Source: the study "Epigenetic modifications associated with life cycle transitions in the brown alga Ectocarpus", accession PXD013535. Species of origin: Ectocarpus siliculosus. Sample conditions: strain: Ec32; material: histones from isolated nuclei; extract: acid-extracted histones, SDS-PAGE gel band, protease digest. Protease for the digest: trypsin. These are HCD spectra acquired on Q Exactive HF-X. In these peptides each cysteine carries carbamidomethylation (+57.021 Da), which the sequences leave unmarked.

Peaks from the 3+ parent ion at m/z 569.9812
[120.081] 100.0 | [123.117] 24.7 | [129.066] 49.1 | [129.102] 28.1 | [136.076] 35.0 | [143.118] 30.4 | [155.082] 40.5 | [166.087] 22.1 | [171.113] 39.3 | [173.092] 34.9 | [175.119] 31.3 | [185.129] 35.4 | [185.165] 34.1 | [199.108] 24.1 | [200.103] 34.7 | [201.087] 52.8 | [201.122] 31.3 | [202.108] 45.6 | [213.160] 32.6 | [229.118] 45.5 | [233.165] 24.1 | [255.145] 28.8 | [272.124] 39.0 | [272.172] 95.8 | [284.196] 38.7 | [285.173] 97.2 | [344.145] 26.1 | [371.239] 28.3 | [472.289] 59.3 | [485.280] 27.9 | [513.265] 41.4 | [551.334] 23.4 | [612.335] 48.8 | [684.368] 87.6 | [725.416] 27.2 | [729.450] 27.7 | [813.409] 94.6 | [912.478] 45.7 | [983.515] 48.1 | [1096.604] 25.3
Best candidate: GAAEALVLAVEDPTVPR (almost certain)
Modified residues: none; Chemical formula: C75H126N20O25; Theoretical neutral mass: 1706.9203 Da; Precursor error: +0.9 ppm; Bond coverage: 13 of 16; Organism: Ectocarpus siliculosus
Ion assignments:
[120.081] 100.0 unknown | [123.117] 24.7 unknown | [129.066] 49.1 b2+ | [129.102] 28.1 unknown | [136.076] 35.0 unknown | [143.118] 30.4 int AV-CO | [155.082] 40.5 unknown | [166.087] 22.1 unknown | [171.113] 39.3 int AV | [173.092] 34.9 int AE-CO | [175.119] 31.3 y1+ | [185.129] 35.4 int AL | [185.165] 34.1 int LV-CO | [199.108] 24.1 int PT | [200.103] 34.7 b3+ | [201.087] 52.8 int AE | [201.122] 31.3 int TV | [202.108] 45.6 unknown | [213.160] 32.6 int LV | [229.118] 45.5 int VE | [233.165] 24.1 unknown | [255.145] 28.8 y2-NH3+ | [272.124] 39.0 int AAE | [272.172] 95.8 y2+ | [284.196] 38.7 int ALV | [285.173] 97.2 y5++ | [344.145] 26.1 int VED | [371.239] 28.3 y3+ | [472.289] 59.3 y4+ | [485.280] 27.9 unknown | [513.265] 41.4 b6+ | [551.334] 23.4 y5-H2O+ | [612.335] 48.8 b7+ | [684.368] 87.6 y6+ | [725.416] 27.2 b8+ | [729.450] 27.7 unknown | [813.409] 94.6 y7+ | [912.478] 45.7 y8+ | [983.515] 48.1 y9+ | [1096.604] 25.3 y10+